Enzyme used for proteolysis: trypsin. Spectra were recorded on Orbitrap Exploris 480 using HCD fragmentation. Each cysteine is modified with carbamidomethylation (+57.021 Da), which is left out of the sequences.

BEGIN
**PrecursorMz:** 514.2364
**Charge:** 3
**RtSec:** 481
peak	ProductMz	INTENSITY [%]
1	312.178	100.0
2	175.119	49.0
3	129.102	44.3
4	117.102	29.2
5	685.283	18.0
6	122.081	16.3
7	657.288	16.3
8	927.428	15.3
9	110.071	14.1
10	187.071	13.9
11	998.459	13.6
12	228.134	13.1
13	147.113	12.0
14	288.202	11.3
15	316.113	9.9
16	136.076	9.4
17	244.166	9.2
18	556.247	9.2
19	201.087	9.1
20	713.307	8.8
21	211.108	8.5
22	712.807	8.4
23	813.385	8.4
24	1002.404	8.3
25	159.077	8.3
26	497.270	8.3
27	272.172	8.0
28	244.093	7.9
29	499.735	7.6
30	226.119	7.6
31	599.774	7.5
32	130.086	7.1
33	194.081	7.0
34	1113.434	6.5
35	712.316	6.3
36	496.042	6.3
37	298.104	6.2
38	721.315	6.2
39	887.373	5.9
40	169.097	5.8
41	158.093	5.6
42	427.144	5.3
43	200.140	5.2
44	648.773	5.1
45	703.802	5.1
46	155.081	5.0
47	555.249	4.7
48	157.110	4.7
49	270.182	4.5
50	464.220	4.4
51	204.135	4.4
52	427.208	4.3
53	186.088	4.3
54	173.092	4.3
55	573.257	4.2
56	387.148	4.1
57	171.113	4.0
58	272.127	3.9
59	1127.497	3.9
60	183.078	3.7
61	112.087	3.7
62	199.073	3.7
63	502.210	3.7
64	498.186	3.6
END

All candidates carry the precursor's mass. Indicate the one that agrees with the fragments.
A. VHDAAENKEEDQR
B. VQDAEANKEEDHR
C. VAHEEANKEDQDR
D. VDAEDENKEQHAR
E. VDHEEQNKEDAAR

Candidate B, VQDAEANKEEDHR.

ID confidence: almost certain, 99%
Peak labels: immonium H at 110.071, immonium R-17 at 112.087, y(1)-18 at 157.110, y(1)-17 at 158.093, int. DA-28 at 159.077, int. AE-28 at 173.092, y(1) at 175.119, int. AE-18 at 183.078, int. AN at 186.088, int. DA at 187.071, a(2) at 200.140, int. AE at 201.087, b(2)-17 at 211.108, b(2) at 228.134, int. QD at 244.093, int. DAE-18 at 298.104, y(2) at 312.178, int. DAE at 316.113, int. DAEA at 387.148, y(3) at 427.208, y(7)^2 at 464.220, y(8)^2 at 499.735, int. KEED at 502.210, y(9)-18^2 at 555.249, y(4) at 556.247, y(10)^2 at 599.774, y(11)-17^2 at 648.773, y(11)^2 at 657.288, y(5) at 685.283, y(12)-18^2 at 712.316, y(12)-17^2 at 712.807, y(12)-17^2 M+1 at 713.307, y(12)^2 at 721.315, y(6) at 813.385, y(7) at 927.428, y(8) at 998.459, y(9) at 1127.497